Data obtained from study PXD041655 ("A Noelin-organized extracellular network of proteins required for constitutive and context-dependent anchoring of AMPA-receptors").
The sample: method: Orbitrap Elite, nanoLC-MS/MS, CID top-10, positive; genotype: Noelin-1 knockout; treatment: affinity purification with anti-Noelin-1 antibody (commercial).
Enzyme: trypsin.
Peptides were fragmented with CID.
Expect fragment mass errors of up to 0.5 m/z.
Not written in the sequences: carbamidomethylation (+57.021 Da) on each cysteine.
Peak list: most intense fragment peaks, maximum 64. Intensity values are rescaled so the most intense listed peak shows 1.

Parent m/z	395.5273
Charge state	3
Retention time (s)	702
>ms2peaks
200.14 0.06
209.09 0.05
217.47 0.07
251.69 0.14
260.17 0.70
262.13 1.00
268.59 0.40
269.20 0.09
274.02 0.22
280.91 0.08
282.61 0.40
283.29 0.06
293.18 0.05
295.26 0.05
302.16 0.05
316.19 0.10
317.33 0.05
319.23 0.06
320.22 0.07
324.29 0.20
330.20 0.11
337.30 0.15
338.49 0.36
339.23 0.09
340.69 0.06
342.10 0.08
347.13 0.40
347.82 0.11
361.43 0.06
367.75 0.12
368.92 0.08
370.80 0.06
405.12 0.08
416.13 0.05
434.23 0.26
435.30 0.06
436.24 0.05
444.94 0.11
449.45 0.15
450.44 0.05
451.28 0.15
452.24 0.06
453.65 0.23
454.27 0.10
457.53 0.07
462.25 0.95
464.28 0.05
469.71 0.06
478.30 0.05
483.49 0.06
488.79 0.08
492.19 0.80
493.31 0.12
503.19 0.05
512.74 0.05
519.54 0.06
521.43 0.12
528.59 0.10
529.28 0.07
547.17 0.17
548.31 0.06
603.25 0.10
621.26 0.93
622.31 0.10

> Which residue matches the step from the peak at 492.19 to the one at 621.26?
The spacing of 129.07 matches glutamate (E), whose residue mass is 129.04.

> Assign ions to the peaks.
262.13 y2, 492.19 y4, 621.26 y5, 367.75 y6++, 200.14 b2, 337.30 b3, 451.28 b4, 282.61 b5++, 347.13 b6++, 462.25 b8++, 603.25 y5-H2O, 319.23 b3-H2O, 320.22 b3-NH3, 434.23 b4-NH3, 435.30 b4-NH3 isotope, 452.24 b4 isotope, 622.31 y5 isotope

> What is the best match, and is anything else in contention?
KAHNIEDDSR
Estimated confidence: very high

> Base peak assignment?
The ion at m/z 262.13 is y2, corresponding to the last 2 residues (SR), charge 1+.

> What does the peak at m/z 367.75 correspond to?
m/z: 367.75 | Ion: y6++ | Description: the last 6 residues (IEDDSR), charge 2+